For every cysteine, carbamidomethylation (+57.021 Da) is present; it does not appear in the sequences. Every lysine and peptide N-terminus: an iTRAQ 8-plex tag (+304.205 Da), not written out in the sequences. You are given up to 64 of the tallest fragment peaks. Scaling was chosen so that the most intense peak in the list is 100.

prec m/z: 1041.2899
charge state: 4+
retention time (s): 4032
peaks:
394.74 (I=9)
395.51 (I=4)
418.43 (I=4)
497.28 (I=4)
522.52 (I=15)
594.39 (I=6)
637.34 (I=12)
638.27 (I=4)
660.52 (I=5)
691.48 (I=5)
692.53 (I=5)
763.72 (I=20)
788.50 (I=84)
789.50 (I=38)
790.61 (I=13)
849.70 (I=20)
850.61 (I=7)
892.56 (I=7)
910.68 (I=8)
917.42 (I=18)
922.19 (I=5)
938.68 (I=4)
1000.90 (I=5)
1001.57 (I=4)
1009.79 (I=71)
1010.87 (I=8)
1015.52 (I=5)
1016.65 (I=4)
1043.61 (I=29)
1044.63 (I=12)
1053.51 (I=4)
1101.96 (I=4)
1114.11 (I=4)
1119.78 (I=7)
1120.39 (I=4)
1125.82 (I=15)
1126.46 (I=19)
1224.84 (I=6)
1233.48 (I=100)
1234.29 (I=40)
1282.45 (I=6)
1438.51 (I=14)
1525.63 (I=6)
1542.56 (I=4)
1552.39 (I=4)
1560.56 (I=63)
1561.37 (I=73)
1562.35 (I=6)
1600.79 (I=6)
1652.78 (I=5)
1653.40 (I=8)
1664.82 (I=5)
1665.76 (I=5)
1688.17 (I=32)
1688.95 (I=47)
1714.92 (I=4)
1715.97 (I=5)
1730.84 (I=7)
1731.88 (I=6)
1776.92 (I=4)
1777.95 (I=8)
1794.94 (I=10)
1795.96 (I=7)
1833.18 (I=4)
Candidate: LLEPEEPGLSRPPLPQDYEPPSQSSAPSAPPPPPQR
Est. probability: 0.90
Modifications: only the fixed ones; Monoisotopic mass: 4161.1325 Da; Precursor error: -0.5 ppm; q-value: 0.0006; Precursor neutral mass: 4161.130 Da
Identified fragments: 1233.48 is b19++, 788.50 is y7, 1560.56 is b26++, 789.50 is y7 M+1, 1688.17 is b29++, 1043.61 is y10, 763.72 is b11++, 849.70 is y17++, 917.42 is b14++, 522.52 is y10++, 1044.63 is y10 M+1, 394.74 is y7++, 1600.79 is y16, 594.39 is y5, 1015.52 is b6, 691.48 is y6, 660.52 is b3, 497.28 is y4, 418.43 is b1, 1016.65 is b6 M+1, 1833.18 is b14

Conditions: The biological material was derived from Rattus rattus. Sample conditions: material: INS-1E insulinoma cells; strain: INS-1E. Enzymatic digestion was performed using trypsin. Precursors were fragmented using CID; instrument: LTQ Orbitrap Velos. MS2 resolution: low (0.5 m/z tolerance).